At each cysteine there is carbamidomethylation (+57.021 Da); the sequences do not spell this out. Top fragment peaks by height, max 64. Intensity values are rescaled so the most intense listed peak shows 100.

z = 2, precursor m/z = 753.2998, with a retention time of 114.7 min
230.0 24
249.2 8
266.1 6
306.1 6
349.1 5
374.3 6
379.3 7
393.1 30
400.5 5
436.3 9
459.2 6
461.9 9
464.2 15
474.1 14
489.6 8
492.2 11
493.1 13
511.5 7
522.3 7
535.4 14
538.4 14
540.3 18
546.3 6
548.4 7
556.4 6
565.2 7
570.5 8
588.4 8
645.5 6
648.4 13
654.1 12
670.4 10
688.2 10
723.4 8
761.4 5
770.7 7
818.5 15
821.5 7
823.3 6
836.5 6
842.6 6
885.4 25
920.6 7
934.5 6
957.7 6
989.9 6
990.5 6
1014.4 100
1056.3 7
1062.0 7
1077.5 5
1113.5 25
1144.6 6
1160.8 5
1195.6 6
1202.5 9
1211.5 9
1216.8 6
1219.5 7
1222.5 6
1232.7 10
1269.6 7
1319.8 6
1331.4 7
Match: DNYVEDDDSMFR
Confidence in the match: 99%
PTMs: none
Chemical formula: C62H88N16O26S
Theoretical neutral mass: 1504.5776 Da
Backbone bonds with an ion: 6 of 11
Precursor neutral mass: 1504.585 Da
Peaks accounted for:
m/z 230.0: b2
m/z 393.1: b3
m/z 436.3: y3-NH3
m/z 464.2: a4
m/z 474.1: b4-H2O
m/z 492.2: b4
m/z 522.3: y4-H2O
m/z 540.3: y4
m/z 885.4: y7
m/z 1014.4: y8
m/z 1113.5: y9
m/z 1331.4: b11

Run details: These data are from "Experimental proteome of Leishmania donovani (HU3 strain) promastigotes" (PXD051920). The specimen is from Leishmania donovani. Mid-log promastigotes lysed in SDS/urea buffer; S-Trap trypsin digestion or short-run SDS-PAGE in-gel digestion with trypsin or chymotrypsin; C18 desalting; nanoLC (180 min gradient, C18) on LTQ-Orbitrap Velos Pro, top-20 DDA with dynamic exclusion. Sample conditions: strain: HU3; material: promastigote cells; time: mid-logarithmic growth phase; medium: RPMI with 10% fetal bovine serum and hemin. The sample was digested using trypsin. Note that the instrument was LTQ Orbitrap Velos. Fragment tolerance: 0.5 m/z.